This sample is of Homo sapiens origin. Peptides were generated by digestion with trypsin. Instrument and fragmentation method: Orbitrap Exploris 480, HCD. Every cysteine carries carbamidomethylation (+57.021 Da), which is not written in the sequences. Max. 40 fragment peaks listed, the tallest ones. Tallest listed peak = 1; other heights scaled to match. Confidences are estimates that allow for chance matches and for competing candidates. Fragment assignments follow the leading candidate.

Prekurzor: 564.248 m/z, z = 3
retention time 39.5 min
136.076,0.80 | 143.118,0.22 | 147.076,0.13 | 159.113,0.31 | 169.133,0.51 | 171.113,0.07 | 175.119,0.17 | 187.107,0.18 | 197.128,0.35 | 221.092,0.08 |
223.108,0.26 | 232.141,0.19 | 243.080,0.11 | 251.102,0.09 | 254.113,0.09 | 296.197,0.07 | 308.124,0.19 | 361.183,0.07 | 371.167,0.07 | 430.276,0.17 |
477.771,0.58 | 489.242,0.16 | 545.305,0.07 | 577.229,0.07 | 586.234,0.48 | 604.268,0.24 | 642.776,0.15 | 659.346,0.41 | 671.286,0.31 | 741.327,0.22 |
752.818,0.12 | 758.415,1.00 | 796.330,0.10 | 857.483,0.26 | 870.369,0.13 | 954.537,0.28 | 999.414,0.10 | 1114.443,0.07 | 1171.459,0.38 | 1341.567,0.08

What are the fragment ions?
y1 175.119; y2 232.141; y3 361.183; y4 489.242; y5 604.268; y6 741.327; y6++ 371.167; y7 870.369; y8 999.414; y9 1114.443; y10 1171.459; y10++ 586.234; y11++ 642.776; y12 1341.567; y12++ 671.286; y13++ 752.818; y14++ 796.330; b2 187.107; y10-H2O++ 577.229; a2 159.113; internal GI-CO 143.118; internal GI 171.113; internal YG 221.092; internal SY-CO 223.108; internal SY 251.102; internal SYG 308.124; immonium Y 136.076

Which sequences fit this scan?
VSYGIGDEEHDQEGR
Assignment confidence: almost certain, 99%

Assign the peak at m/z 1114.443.
Ion: y9. m/z: 1114.443. Corresponds to the last 9 residues (DEEHDQEGR), charge 1+.

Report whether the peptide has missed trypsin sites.
None present.

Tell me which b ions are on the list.
b2.

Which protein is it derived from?
DNA repair nuclease/redox regulator APEX1 (APEX1, P27695), residues 142 to 156.